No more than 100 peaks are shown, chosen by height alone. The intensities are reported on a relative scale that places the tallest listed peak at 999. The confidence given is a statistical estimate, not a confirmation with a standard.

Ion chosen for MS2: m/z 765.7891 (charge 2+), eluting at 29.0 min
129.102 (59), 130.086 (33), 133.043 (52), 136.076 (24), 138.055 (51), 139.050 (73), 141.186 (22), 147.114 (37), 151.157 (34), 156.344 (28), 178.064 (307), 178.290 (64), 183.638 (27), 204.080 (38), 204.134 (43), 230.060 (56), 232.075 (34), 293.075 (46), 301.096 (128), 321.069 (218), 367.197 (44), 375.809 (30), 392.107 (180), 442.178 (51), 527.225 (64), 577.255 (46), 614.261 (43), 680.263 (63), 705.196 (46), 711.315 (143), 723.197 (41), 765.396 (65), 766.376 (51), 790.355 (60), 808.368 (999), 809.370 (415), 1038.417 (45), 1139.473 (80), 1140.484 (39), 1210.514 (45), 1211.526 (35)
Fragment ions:
147.11: y1
204.13: y2
367.20: y3
527.23: y4
614.26: y5
711.32: y6
808.37: y7
1038.42: y9
1139.47: y10
1210.51: y11
321.07: b2
392.11: b3
723.20: b6
129.10: y1-H2O
130.09: y1-NH3
790.36: y7-H2O
705.20: b6-H2O
133.04: a1
293.08: a2
204.08: int C[+57.0215]A-CO
232.08: int C[+57.0215]A
442.18: int PPSC[+57.0215]
136.08: imm(Y)
809.37: y7+i
1140.48: y10+i
1211.53: y11+i
Shortlist: {"C[+57.0215]C[+57.0215]ATDDPPSC[+57.0215]YGK": 0.99}
Mods: carbamidomethylation on C1, carbamidomethylation on C2 and carbamidomethylation on C10
Molecular formula: C60H91N17O24S3
Precursor mass error: +3.4 ppm
Share of listed intensity explained: 74%
Bond coverage: 10 of 12
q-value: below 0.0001
Species: Zalophus californianus
Order not fixed by the main ion series: none

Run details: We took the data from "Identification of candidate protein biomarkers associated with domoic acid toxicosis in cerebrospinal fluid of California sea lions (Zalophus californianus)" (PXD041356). Organism: Zalophus californianus. Conditions of this sample: material: cerebrospinal fluid; setting: stranded animals in rehabilitation, collected post-mortem. Proteins were cut into peptides with trypsin. Source instrument: Orbitrap Fusion Lumos.